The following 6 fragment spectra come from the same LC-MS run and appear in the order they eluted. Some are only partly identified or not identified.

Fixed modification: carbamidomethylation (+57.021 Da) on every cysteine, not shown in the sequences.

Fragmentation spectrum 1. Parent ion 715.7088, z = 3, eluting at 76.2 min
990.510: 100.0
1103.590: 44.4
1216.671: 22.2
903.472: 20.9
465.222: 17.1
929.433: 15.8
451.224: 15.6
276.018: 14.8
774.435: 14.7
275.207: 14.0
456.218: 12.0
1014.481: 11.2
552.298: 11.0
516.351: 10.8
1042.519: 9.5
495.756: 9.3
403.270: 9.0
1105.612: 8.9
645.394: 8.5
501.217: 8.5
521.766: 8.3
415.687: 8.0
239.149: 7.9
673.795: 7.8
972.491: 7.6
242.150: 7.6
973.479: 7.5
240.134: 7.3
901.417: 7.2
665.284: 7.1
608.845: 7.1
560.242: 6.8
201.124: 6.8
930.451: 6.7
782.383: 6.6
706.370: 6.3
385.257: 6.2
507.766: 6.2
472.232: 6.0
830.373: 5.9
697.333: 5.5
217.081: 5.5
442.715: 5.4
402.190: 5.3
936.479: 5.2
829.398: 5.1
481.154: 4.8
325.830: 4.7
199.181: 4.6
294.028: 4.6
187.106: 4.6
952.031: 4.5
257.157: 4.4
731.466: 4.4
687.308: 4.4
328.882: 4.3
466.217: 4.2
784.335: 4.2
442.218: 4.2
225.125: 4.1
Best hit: M(+15.99)KQD(-18.01)IESVLISEEEIQKK - moderate; alternatively M(+15.99)KQDIE(-18.01)SVLISEEEIQKK - very low; alternatively M(+15.99)KQDIES(-18.01)VLISEEEIQKK - very low
Source protein: Hypoxanthine phosphoribosyltransferase (BATR1942_18950, A0ABN3ZKK4)
Residues: 1-18
Organism: Bacillus atrophaeus
Explained peaks under the best match:
990.510: 100.0 "y8"
1103.590: 44.4 "y9"
1216.671: 22.2 "y10"
903.472: 20.9 "y7"
465.222: 17.1 "b8++"
929.433: 15.8 "b8"
451.224: 15.6 "unknown"
276.018: 14.8 "unknown"
774.435: 14.7 "y6"
275.207: 14.0 "y2"
456.218: 12.0 "b8-H2O++"
1014.481: 11.2 "unknown"
552.298: 11.0 "y9++"
516.351: 10.8 "y4"
1042.519: 9.5 "b9"
495.756: 9.3 "y8++"
403.270: 9.0 "y3"
1105.612: 8.9 "unknown"
645.394: 8.5 "y5"
501.217: 8.5 "b4"
521.766: 8.3 "b9++"
415.687: 8.0 "b7++"
239.149: 7.9 "unknown"
673.795: 7.8 "unknown"
972.491: 7.6 "y8-H2O"
242.150: 7.6 "internal-IQ"
973.479: 7.5 "y8-NH3"
240.134: 7.3 "unknown"
901.417: 7.2 "unknown"
665.284: 7.1 "unknown"
608.845: 7.1 "y10++"
560.242: 6.8 "unknown"
201.124: 6.8 "internal-IS"
930.451: 6.7 "unknown"
782.383: 6.6 "unknown"
706.370: 6.3 "unknown"
385.257: 6.2 "y3-H2O"
507.766: 6.2 "unknown"
472.232: 6.0 "unknown"
830.373: 5.9 "b7"
697.333: 5.5 "unknown"
217.081: 5.5 "internal-ES"
442.715: 5.4 "unknown"
402.190: 5.3 "unknown"
936.479: 5.2 "unknown"
829.398: 5.1 "unknown"
481.154: 4.8 "unknown"
325.830: 4.7 "unknown"
199.181: 4.6 "unknown"
294.028: 4.6 "unknown"
187.106: 4.6 "internal-SV"
952.031: 4.5 "unknown"
257.157: 4.4 "unknown"
731.466: 4.4 "unknown"
687.308: 4.4 "unknown"
328.882: 4.3 "unknown"
466.217: 4.2 "unknown"
784.335: 4.2 "unknown"
442.218: 4.2 "unknown"
225.125: 4.1 "unknown"

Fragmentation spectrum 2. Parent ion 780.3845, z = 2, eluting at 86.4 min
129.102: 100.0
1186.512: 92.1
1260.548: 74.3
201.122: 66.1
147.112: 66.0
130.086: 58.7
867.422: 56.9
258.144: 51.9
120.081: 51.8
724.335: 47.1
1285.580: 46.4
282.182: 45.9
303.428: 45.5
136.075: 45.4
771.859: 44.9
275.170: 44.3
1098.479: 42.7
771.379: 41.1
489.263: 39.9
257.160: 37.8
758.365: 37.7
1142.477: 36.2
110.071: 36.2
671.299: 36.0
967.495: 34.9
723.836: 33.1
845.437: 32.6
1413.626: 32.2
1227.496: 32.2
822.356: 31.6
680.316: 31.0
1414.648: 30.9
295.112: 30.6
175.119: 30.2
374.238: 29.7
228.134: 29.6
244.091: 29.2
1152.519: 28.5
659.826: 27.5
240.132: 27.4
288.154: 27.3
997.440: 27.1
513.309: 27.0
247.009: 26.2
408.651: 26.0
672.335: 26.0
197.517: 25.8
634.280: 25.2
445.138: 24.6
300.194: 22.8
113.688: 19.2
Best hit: ISVTYEGLADDVQK, carrying a sodium ion in place of a proton (+21.982 Da) at an undetermined site - high
Source protein: Pyruvate kinase (BATR1942_12375, A0ABM5M011)
Residues: 104-117
Organism: Bacillus atrophaeus
Explained peaks:
129.102: 100.0 "y1-H2O"
1186.512: 92.1 "b11"
1260.548: 74.3 "y11"
201.122: 66.1 "b2"
147.112: 66.0 "y1"
130.086: 58.7 "y1-NH3"
867.422: 56.9 "y8"
258.144: 51.9 "y2-NH3"
120.081: 51.8 "unknown"
724.335: 47.1 "y13++ 13C"
1285.580: 46.4 "b12"
282.182: 45.9 "b3-H2O"
303.428: 45.5 "unknown"
136.075: 45.4 "immonium Y"
771.859: 44.9 "p-NH3++"
275.170: 44.3 "y2"
1098.479: 42.7 "unknown"
771.379: 41.1 "p-H2O++"
489.263: 39.9 "y4"
257.160: 37.8 "y2-H2O"
758.365: 37.7 "unknown"
1142.477: 36.2 "y10-NH3"
110.071: 36.2 "unknown"
671.299: 36.0 "unknown"
967.495: 34.9 "unknown"
723.836: 33.1 "y13++"
845.437: 32.6 "b8-H2O"
1413.626: 32.2 "b13"
1227.496: 32.2 "unknown"
822.356: 31.6 "unknown"
680.316: 31.0 "y12++"
1414.648: 30.9 "unknown"
295.112: 30.6 "unknown"
175.119: 30.2 "unknown"
374.238: 29.7 "y3"
228.134: 29.6 "internal-VQ"
244.091: 29.2 "unknown"
1152.519: 28.5 "unknown"
659.826: 27.5 "unknown"
240.132: 27.4 "unknown"
288.154: 27.3 "internal-SVT"
997.440: 27.1 "unknown"
513.309: 27.0 "unknown"
247.009: 26.2 "unknown"
408.651: 26.0 "unknown"
672.335: 26.0 "unknown"
197.517: 25.8 "unknown"
634.280: 25.2 "unknown"
445.138: 24.6 "unknown"
300.194: 22.8 "b3"
113.688: 19.2 "unknown"

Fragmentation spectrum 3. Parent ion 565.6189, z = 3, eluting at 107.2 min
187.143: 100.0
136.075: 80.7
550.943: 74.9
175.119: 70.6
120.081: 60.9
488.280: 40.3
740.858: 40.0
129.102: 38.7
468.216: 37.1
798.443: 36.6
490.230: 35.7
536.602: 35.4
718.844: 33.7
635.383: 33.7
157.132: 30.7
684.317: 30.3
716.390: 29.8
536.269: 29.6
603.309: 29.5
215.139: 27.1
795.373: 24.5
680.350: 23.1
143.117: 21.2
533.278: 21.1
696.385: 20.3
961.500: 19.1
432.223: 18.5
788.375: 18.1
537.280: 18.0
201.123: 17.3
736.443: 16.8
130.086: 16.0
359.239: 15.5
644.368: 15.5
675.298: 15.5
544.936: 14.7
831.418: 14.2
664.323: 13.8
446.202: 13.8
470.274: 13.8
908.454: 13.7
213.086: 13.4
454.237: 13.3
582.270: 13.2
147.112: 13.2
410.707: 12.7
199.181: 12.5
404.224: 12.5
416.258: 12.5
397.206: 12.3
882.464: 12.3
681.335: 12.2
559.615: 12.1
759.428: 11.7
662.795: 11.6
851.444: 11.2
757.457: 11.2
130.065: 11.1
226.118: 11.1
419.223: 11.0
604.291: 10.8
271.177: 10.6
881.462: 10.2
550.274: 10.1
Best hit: TIIFITHDLDEALR plus a calcium ion in place of two protons (+37.947 Da), site not determined - high
Source protein: Quaternary amine transport ATP-binding protein (BATR1942_20135, A0ABM5M468)
Residues: 222-235
Organism: Bacillus atrophaeus
Explained peaks:
187.143: 100.0 "a2"
136.075: 80.7 "unknown"
550.943: 74.9 "unknown"
175.119: 70.6 "y1"
120.081: 60.9 "immonium F"
488.280: 40.3 "y4"
740.858: 40.0 "y12++"
129.102: 38.7 "unknown"
468.216: 37.1 "unknown"
798.443: 36.6 "unknown"
490.230: 35.7 "b8++"
536.602: 35.4 "unknown"
718.844: 33.7 "unknown"
635.383: 33.7 "unknown"
157.132: 30.7 "unknown"
684.317: 30.3 "y11++"
716.390: 29.8 "y6"
536.269: 29.6 "unknown"
603.309: 29.5 "y5"
215.139: 27.1 "b2"
795.373: 24.5 "unknown"
680.350: 23.1 "unknown"
143.117: 21.2 "unknown"
533.278: 21.1 "unknown"
696.385: 20.3 "unknown"
961.500: 19.1 "unknown"
432.223: 18.5 "unknown"
788.375: 18.1 "unknown"
537.280: 18.0 "unknown"
201.123: 17.3 "unknown"
736.443: 16.8 "unknown"
130.086: 16.0 "unknown"
359.239: 15.5 "y3"
644.368: 15.5 "unknown"
675.298: 15.5 "unknown"
544.936: 14.7 "unknown"
831.418: 14.2 "unknown"
664.323: 13.8 "unknown"
446.202: 13.8 "unknown"
470.274: 13.8 "y4-H2O"
908.454: 13.7 "unknown"
213.086: 13.4 "unknown"
454.237: 13.3 "unknown"
582.270: 13.2 "unknown"
147.112: 13.2 "unknown"
410.707: 12.7 "unknown"
199.181: 12.5 "unknown"
404.224: 12.5 "unknown"
416.258: 12.5 "unknown"
397.206: 12.3 "unknown"
882.464: 12.3 "unknown"
681.335: 12.2 "unknown"
559.615: 12.1 "p-H2O+++"
759.428: 11.7 "unknown"
662.795: 11.6 "unknown"
851.444: 11.2 "unknown"
757.457: 11.2 "unknown"
130.065: 11.1 "unknown"
226.118: 11.1 "unknown"
419.223: 11.0 "unknown"
604.291: 10.8 "b10++"
271.177: 10.6 "y2-NH3"
881.462: 10.2 "unknown"
550.274: 10.1 "unknown"

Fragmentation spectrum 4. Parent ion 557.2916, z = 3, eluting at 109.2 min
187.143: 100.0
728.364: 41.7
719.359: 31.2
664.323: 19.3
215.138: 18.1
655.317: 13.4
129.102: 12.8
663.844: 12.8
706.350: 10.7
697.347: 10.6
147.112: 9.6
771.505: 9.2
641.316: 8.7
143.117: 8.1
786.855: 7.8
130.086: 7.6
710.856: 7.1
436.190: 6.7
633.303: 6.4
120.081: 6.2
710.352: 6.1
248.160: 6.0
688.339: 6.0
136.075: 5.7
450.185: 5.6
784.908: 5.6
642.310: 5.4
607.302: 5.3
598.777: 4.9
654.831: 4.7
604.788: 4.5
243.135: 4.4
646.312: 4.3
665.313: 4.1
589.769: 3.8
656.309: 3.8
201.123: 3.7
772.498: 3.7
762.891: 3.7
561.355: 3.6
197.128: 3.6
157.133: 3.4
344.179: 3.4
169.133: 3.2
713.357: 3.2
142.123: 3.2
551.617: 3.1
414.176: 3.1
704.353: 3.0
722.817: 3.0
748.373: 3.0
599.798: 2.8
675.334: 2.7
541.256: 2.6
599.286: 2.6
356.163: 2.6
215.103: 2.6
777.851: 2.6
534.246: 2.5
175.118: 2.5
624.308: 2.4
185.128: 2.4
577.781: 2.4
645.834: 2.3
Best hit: TIELSTSEPISLLTK + a calcium ion in place of two protons (+37.947 Da) (site open) - high
Source protein: serine-type D-Ala-D-Ala carboxypeptidase (BATR1942_10020, A0ABM5LYH5)
Residues: 304-318
Organism: Bacillus atrophaeus
Explained peaks:
187.143: 100.0 "a2"
728.364: 41.7 "y13++"
719.359: 31.2 "y13-H2O++"
664.323: 19.3 "unknown"
215.138: 18.1 "b2"
655.317: 13.4 "unknown"
129.102: 12.8 "y1-H2O"
663.844: 12.8 "y12++"
706.350: 10.7 "unknown"
697.347: 10.6 "unknown"
147.112: 9.6 "y1"
771.505: 9.2 "unknown"
641.316: 8.7 "unknown"
143.117: 8.1 "unknown"
786.855: 7.8 "unknown"
130.086: 7.6 "y1-NH3"
710.856: 7.1 "unknown"
436.190: 6.7 "unknown"
633.303: 6.4 "unknown"
120.081: 6.2 "unknown"
710.352: 6.1 "unknown"
248.160: 6.0 "y2"
688.339: 6.0 "unknown"
136.075: 5.7 "unknown"
450.185: 5.6 "unknown"
784.908: 5.6 "y14++"
642.310: 5.4 "unknown"
607.302: 5.3 "y11++"
598.777: 4.9 "unknown"
654.831: 4.7 "y12-H2O++"
604.788: 4.5 "unknown"
243.135: 4.4 "internal-IE"
646.312: 4.3 "unknown"
665.313: 4.1 "unknown"
589.769: 3.8 "unknown"
656.309: 3.8 "unknown"
201.123: 3.7 "internal-LS"
772.498: 3.7 "unknown"
762.891: 3.7 "unknown"
561.355: 3.6 "y5"
197.128: 3.6 "b2-H2O"
157.133: 3.4 "unknown"
344.179: 3.4 "b3"
169.133: 3.2 "unknown"
713.357: 3.2 "unknown"
142.123: 3.2 "unknown"
551.617: 3.1 "p-NH3+++"
414.176: 3.1 "unknown"
704.353: 3.0 "unknown"
722.817: 3.0 "unknown"
748.373: 3.0 "unknown"
599.798: 2.8 "unknown"
675.334: 2.7 "unknown"
541.256: 2.6 "unknown"
599.286: 2.6 "unknown"
356.163: 2.6 "unknown"
215.103: 2.6 "unknown"
777.851: 2.6 "unknown"
534.246: 2.5 "unknown"
175.118: 2.5 "unknown"
624.308: 2.4 "unknown"
185.128: 2.4 "unknown"
577.781: 2.4 "unknown"
645.834: 2.3 "unknown"

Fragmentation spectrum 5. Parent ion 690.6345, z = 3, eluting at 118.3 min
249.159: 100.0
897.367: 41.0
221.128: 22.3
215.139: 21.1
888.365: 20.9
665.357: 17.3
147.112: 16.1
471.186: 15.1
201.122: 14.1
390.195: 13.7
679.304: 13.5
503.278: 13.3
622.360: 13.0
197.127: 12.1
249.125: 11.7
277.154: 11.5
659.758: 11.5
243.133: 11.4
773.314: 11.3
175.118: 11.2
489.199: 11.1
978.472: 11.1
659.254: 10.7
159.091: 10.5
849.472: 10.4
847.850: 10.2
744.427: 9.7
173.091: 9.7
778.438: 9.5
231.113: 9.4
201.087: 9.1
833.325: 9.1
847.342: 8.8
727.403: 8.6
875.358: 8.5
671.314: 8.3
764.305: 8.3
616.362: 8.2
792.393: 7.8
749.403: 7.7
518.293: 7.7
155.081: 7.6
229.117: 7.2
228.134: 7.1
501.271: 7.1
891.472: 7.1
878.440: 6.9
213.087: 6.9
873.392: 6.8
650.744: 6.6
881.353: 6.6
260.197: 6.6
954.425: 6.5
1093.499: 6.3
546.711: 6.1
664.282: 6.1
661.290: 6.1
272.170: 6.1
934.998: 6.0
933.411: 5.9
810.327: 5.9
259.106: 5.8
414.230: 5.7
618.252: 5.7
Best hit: YITFLDADDWLSCEGVK + a calcium ion in place of two protons (+37.947 Da) (site open) - high
Source protein: Glycosyltransferase (BATR1942_14760, A0ABM5M178)
Residues: 120-136
Organism: Bacillus atrophaeus
Explained peaks:
249.159: 100.0 "a2"
897.367: 41.0 "y15++"
221.128: 22.3 "unknown"
215.139: 21.1 "unknown"
888.365: 20.9 "y15-H2O++"
665.357: 17.3 "unknown"
147.112: 16.1 "y1"
471.186: 15.1 "unknown"
201.122: 14.1 "unknown"
390.195: 13.7 "unknown"
679.304: 13.5 "y6"
503.278: 13.3 "unknown"
622.360: 13.0 "unknown"
197.127: 12.1 "unknown"
249.125: 11.7 "unknown"
277.154: 11.5 "b2"
659.758: 11.5 "y11++ 13C"
243.133: 11.4 "unknown"
773.314: 11.3 "y13++"
175.118: 11.2 "unknown"
489.199: 11.1 "unknown"
978.472: 11.1 "y8"
659.254: 10.7 "y11++"
159.091: 10.5 "immonium W"
849.472: 10.4 "unknown"
847.850: 10.2 "unknown"
744.427: 9.7 "unknown"
173.091: 9.7 "unknown"
778.438: 9.5 "unknown"
231.113: 9.4 "unknown"
201.087: 9.1 "unknown"
833.325: 9.1 "unknown"
847.342: 8.8 "unknown"
727.403: 8.6 "unknown"
875.358: 8.5 "unknown"
671.314: 8.3 "unknown"
764.305: 8.3 "y13-H2O++"
616.362: 8.2 "unknown"
792.393: 7.8 "y7"
749.403: 7.7 "unknown"
518.293: 7.7 "unknown"
155.081: 7.6 "unknown"
229.117: 7.2 "unknown"
228.134: 7.1 "unknown"
501.271: 7.1 "unknown"
891.472: 7.1 "unknown"
878.440: 6.9 "unknown"
213.087: 6.9 "unknown"
873.392: 6.8 "unknown"
650.744: 6.6 "y11-NH3++"
881.353: 6.6 "unknown"
260.197: 6.6 "unknown"
954.425: 6.5 "unknown"
1093.499: 6.3 "y9"
546.711: 6.1 "unknown"
664.282: 6.1 "unknown"
661.290: 6.1 "y6-H2O"
272.170: 6.1 "unknown"
934.998: 6.0 "unknown"
933.411: 5.9 "unknown"
810.327: 5.9 "unknown"
259.106: 5.8 "unknown"
414.230: 5.7 "y4-H2O"
618.252: 5.7 "unknown"

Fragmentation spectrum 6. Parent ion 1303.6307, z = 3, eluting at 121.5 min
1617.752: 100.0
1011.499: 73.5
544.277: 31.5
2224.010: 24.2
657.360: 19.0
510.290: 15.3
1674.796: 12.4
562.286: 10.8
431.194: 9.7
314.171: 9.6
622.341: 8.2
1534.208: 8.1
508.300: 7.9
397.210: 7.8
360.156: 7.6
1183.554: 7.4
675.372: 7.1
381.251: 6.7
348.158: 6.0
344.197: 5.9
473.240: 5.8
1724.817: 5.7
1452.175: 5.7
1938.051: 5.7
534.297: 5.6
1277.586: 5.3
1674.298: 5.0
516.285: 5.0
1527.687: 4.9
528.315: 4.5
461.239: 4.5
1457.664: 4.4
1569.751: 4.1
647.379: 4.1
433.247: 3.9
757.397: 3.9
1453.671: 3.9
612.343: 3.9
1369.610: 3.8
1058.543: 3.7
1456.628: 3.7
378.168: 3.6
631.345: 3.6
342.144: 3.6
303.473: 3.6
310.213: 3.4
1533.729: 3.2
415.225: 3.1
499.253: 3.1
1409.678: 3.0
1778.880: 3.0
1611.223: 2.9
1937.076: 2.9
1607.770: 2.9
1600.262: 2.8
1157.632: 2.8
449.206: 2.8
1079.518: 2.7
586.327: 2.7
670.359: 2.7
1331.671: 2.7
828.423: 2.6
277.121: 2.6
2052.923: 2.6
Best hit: LAEFTIPAYSYVSVVELSNYLASGEGDPYENPHVR plus a sodium ion in place of a proton (+21.982 Da), site not determined - low
Explained peaks:
1617.752: 100.0 "y29++"
1011.499: 73.5 "y8"
544.277: 31.5 "b5-H2O"
2224.010: 24.2 "unknown"
657.360: 19.0 "b6-H2O"
510.290: 15.3 "unknown"
1674.796: 12.4 "y30++ 13C"
562.286: 10.8 "b5"
431.194: 9.7 "unknown"
314.171: 9.6 "b3"
622.341: 8.2 "y5"
1534.208: 8.1 "unknown"
508.300: 7.9 "y4"
397.210: 7.8 "unknown"
360.156: 7.6 "internal-EFT-H2O"
1183.554: 7.4 "y10"
675.372: 7.1 "b6"
381.251: 6.7 "unknown"
348.158: 6.0 "internal-AEF"
344.197: 5.9 "unknown"
473.240: 5.8 "unknown"
1724.817: 5.7 "y31++"
1452.175: 5.7 "y26++"
1938.051: 5.7 "unknown"
534.297: 5.6 "unknown"
1277.586: 5.3 "y23++"
1674.298: 5.0 "y30++"
516.285: 5.0 "unknown"
1527.687: 4.9 "y14"
528.315: 4.5 "unknown"
461.239: 4.5 "b4"
1457.664: 4.4 "unknown"
1569.751: 4.1 "unknown"
647.379: 4.1 "a6"
433.247: 3.9 "a4"
757.397: 3.9 "unknown"
1453.671: 3.9 "unknown"
612.343: 3.9 "unknown"
1369.610: 3.8 "y12"
1058.543: 3.7 "unknown"
1456.628: 3.7 "unknown"
378.168: 3.6 "internal-EFT"
631.345: 3.6 "unknown"
342.144: 3.6 "unknown"
303.473: 3.6 "unknown"
310.213: 3.4 "unknown"
1533.729: 3.2 "unknown"
415.225: 3.1 "unknown"
499.253: 3.1 "unknown"
1409.678: 3.0 "unknown"
1778.880: 3.0 "unknown"
1611.223: 2.9 "unknown"
1937.076: 2.9 "unknown"
1607.770: 2.9 "unknown"
1600.262: 2.8 "unknown"
1157.632: 2.8 "unknown"
449.206: 2.8 "internal-AEFT"
1079.518: 2.7 "unknown"
586.327: 2.7 "unknown"
670.359: 2.7 "unknown"
1331.671: 2.7 "unknown"
828.423: 2.6 "unknown"
277.121: 2.6 "unknown"
2052.923: 2.6 "unknown"

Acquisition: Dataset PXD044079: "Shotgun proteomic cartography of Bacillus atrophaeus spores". The analysed material came from Bacillus atrophaeus ATCC 9372. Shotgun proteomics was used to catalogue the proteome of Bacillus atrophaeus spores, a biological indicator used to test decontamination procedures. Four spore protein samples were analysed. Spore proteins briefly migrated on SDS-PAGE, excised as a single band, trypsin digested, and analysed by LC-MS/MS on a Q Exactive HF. The proteins were cleaved with trypsin. The instrument in this experiment was Q Exactive HF.